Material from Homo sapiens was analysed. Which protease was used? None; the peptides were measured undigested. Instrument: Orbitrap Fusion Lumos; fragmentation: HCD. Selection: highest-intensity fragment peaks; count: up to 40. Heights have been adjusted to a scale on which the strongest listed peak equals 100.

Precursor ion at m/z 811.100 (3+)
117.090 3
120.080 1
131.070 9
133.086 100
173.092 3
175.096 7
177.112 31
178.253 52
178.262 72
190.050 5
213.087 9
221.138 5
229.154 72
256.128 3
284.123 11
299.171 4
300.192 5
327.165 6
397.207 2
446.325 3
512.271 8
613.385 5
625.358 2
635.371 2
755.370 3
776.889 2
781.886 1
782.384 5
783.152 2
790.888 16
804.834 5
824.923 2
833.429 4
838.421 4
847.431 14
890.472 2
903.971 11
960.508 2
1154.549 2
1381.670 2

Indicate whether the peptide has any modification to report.
Nope.

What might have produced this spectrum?
TPGAPTEKDWAQVQALLLPDAPL
How sure: 0.99
Could also be: none in contention

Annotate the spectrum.
229.154 = y2, 790.888 = b15^2, 847.431 = b16^2, 284.123 = int. PDA, 903.971 = b17^2, 512.271 = y5, 327.165 = b4, 300.192 = y3, 299.171 = a4, 838.421 = b16-H2O^2, 755.370 = b14^2, 256.128 = b3, 960.508 = b18^2, 397.207 = y4-H2O, 1154.549 = b11, 625.358 = y6, 1381.670 = b13, 781.886 = b15-H2O^2

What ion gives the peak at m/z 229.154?
The peak at m/z 229.154 is assigned to y2, which represents the last 2 residues (PL), charge 1+.